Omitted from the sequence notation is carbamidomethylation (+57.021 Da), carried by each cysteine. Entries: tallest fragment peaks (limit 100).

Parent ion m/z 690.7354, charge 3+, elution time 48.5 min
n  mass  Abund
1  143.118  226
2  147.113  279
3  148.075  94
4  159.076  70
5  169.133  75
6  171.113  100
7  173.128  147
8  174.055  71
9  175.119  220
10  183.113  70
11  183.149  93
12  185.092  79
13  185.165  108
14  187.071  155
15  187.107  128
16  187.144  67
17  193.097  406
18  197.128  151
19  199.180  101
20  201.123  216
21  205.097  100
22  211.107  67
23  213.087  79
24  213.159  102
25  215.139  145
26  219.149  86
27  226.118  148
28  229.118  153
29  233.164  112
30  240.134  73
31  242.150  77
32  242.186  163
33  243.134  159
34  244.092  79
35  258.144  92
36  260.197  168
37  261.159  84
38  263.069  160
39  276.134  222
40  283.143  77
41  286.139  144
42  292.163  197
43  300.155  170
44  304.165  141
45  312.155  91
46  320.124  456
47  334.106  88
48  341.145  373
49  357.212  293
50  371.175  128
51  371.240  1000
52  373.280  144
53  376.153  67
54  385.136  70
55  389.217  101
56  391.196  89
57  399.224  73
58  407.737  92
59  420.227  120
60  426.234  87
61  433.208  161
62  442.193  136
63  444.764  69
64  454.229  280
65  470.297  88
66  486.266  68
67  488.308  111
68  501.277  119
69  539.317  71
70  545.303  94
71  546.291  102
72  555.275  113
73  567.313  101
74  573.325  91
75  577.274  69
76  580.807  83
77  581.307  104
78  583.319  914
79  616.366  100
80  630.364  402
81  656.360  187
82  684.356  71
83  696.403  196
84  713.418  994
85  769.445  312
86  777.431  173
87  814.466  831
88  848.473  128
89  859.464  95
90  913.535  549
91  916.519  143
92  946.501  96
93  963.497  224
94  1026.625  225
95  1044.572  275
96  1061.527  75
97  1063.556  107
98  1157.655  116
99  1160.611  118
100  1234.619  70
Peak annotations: y(1) +K (147.113), y(2) +L (260.197), y(3) +L (373.280), y(3)++ (187.144), y(4) +D (488.308), y(5) +Q (616.366), y(6) +P (713.418), y(6)++ (357.212), y(7) +T (814.466), y(7)++ (407.737), y(8) +V (913.535), y(9) +L (1026.625), b(2) +LK (242.186), b(4) +EV (470.297), b(6) +GE (656.360), b(7) +L (769.445), b(8) +F (916.519), b(9) +Q (1044.572), b(10) +L (1157.655), y(7)-NH3++ (399.224), int(EVG) (286.139), int(GEL) (300.155), int(PQD) (341.145), int(LFQ) (389.217), int(VTPQ) (426.234), int(TPQD) (442.193), int(PQDL) (454.229), int(PQDLL) (567.313)
Proposed peptide: LKEVGELFQLVTPQDLLK
Est. probability: 99%
Mods: none
Monoisotopic mass: 2069.1772 Da
Mass error: +3.4 ppm
Matched intensity: 38%
Backbone bonds with an ion: 14 of 17
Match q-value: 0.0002
Protein's organism: Thermoclostridium stercorarium

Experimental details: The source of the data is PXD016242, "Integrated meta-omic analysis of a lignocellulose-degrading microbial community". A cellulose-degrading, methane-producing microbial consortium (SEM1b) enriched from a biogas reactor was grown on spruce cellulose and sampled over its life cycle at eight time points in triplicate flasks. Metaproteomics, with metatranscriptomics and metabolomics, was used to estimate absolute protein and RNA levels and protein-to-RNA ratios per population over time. Conditions of this sample: organism: SEM1b microbial consortium (Ruminiclostridium thermocellum, Coprothermobacter proteolyticus, Methanothermobacter thermautotrophicus and others); material: cells from culture; medium: spruce cellulose medium; time: 13 h. Protease used: trypsin. Instrument: Q Exactive, HCD.